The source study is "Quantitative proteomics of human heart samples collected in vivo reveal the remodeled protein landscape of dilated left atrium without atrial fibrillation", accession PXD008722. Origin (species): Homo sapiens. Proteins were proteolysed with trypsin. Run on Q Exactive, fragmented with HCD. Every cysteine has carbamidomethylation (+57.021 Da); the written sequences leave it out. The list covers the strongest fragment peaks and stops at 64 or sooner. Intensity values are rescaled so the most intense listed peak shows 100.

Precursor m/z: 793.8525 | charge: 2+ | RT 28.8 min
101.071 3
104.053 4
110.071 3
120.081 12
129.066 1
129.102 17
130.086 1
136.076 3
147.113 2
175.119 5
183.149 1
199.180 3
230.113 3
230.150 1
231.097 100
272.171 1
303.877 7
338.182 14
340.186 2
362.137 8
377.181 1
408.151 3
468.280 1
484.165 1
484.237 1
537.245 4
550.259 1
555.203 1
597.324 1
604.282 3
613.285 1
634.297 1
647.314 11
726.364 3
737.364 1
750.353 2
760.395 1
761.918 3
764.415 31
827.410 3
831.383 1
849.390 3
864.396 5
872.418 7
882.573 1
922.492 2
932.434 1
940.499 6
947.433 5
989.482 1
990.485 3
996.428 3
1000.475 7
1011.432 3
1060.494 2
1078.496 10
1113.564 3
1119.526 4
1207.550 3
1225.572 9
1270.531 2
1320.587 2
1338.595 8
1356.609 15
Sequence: TKSESTSGATQFMPD [high, 99%]
Molecular formula: C65H103N17O27S; Calculated mass: 1585.6930 Da; Intensity explained: 52%; Backbone bonds with an ion: 7 of 14; Source protein: MICOS complex subunit MIC27 (APOOL, Q6UXV4); Species: Homo sapiens; Observed mass: 1585.690 Da; Termini: one end was not made by the enzyme; Stretches of unproven order: T1-K2, E4-T6, S7-A9, T10-Q11, P14-D15
Assignments: 231.097 y2 +PD, 362.137 y3 +M, 1270.531 y12, 230.150 b2 +TK, 634.297 b6, 849.390 b9 +SGA, 1078.496 b11 +TQ, 1225.572 b12 +F, 613.285 b12(2+), 1356.609 b13 +M, 831.383 b9-18, 932.434 b10-18, 1060.494 b11-18, 1207.550 b12-18, 604.282 b12-18(2+), 1338.595 b13-18, 129.066 internal GA, 230.113 internal TQ, 377.181 internal TQF, 101.071 Imm-Q, 104.053 Imm-M, 120.081 Imm-F